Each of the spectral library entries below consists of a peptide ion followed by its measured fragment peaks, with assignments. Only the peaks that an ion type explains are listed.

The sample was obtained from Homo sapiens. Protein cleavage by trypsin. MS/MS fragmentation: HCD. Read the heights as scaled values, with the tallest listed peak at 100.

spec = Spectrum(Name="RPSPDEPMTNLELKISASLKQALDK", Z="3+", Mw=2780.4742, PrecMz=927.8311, MZ=[129.103, 242.187, 262.141, 375.223, 446.261, 553.273, 554.251, 563.254, 574.321, 619.796, 651.397, 682.318, 684.317, 702.416, 707.939, 708.435, 740.861, 861.449, 902.534, 910.405, 921.832, 973.569, 1011.460, 1060.600, 1125.499, 1173.683, 1204.148, 1238.584, 1301.785, 1318.202, 1367.629, 1480.709], intensity=[71, 27, 31, 15, 21, 44, 23, 24, 18, 36, 24, 43, 40, 21, 23, 23, 17, 70, 36, 22, 44, 35, 14, 100, 37, 78, 14, 19, 26, 15, 68, 45], annotation=["y1-H2O", "int(LK)", "y2", "y3", "y4", "b5", "b10-H2O 2+", "b10 2+", "y5", "b11 2+", "y12 2+", "b6", "b12 2+", "y6", "y13 2+", "y13 2+ 13C", "b13 2+", "b15 2+", "y8", "b8", "parent-H2O 3+", "y9", "b9", "y10", "b10", "y11", "b22 2+", "b11", "y12", "b24 2+", "b12", "b13"])
Chance of being right: 99%